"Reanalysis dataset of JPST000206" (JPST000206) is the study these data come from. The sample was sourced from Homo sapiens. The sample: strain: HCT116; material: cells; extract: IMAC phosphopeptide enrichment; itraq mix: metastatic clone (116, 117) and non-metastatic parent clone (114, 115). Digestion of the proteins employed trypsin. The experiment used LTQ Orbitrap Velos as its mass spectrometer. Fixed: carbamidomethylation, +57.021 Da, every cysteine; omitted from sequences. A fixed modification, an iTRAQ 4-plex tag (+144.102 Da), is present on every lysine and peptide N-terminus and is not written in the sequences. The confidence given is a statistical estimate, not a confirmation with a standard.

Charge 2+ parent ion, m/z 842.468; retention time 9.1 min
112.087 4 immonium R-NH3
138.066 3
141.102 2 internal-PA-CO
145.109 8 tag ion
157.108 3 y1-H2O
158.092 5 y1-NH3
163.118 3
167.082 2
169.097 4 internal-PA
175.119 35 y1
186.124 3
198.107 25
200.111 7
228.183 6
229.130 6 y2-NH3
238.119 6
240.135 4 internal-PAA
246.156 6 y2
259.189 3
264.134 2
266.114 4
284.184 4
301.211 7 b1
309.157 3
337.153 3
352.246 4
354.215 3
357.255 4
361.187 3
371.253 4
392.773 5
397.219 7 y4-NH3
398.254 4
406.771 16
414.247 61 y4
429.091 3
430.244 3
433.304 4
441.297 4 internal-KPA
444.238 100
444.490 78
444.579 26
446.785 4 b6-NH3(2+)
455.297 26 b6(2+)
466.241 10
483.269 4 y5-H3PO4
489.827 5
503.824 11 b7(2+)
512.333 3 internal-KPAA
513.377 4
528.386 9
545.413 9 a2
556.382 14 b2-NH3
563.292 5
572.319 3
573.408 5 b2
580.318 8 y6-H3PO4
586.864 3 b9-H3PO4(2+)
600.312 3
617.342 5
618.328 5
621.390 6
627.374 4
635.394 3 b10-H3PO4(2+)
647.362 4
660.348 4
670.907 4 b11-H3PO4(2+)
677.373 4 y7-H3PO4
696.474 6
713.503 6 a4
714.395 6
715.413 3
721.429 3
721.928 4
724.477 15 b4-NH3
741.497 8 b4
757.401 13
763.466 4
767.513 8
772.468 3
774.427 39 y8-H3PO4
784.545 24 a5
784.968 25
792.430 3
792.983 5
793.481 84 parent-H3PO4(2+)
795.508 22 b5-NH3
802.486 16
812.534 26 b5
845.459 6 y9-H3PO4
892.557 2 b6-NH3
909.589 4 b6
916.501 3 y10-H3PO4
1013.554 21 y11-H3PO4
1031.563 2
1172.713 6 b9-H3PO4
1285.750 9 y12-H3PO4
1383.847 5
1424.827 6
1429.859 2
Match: RKPAAPPPS[Phospho]PAAR, probability 99%
Modified residues: phosphorylation on S9; Chemical formula: C66[13C]6H123N22[15N]2O20P; Monoisotopic mass: 1682.9225 Da; Share of listed intensity explained: 51%; Bond coverage: 9 of 12; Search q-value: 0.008; Species: Homo sapiens; Measured neutral mass: 1682.921 Da